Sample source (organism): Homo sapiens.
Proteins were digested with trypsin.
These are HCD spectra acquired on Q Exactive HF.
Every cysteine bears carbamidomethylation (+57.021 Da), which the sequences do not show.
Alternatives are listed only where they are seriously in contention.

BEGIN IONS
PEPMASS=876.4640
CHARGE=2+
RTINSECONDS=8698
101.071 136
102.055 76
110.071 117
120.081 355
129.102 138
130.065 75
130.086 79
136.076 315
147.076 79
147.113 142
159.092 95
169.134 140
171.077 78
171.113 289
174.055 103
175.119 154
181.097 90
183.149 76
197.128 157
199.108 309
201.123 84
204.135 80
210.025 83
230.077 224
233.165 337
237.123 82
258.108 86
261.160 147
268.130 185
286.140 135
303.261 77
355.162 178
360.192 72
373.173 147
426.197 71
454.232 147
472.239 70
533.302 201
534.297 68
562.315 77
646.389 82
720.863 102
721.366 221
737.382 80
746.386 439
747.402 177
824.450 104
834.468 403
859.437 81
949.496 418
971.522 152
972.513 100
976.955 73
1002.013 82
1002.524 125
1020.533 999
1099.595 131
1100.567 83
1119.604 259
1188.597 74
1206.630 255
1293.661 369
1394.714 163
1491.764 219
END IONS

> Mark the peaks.
- 175.119: y1 +R
- 533.302: y5
- 646.389: y6 +L
- 834.468: y8 +ST
- 949.496: y9 +D
- 1020.533: y10 +A
- 1119.604: y11 +V
- 1206.630: y12 +S
- 1293.661: y13 +S
- 1394.714: y14 +T
- 1491.764: y15 +P
- 746.386: y15 2+
- 261.160: b2 +LF
- 1002.524: y10-H2O
- 737.382: y15-H2O 2+
- 233.165: a2
- 171.113: internal-VA
- 181.097: internal-PT-H2O
- 199.108: internal-PT
- 201.123: internal-SL
- 268.130: internal-PTS-H2O
- 286.140: internal-PTS
- 373.173: internal-PTSS
- 472.239: internal-PTSSV
- 120.081: F immonium

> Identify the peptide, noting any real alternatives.
1. LFPTSSVADSTLGSLTR	confident, 99%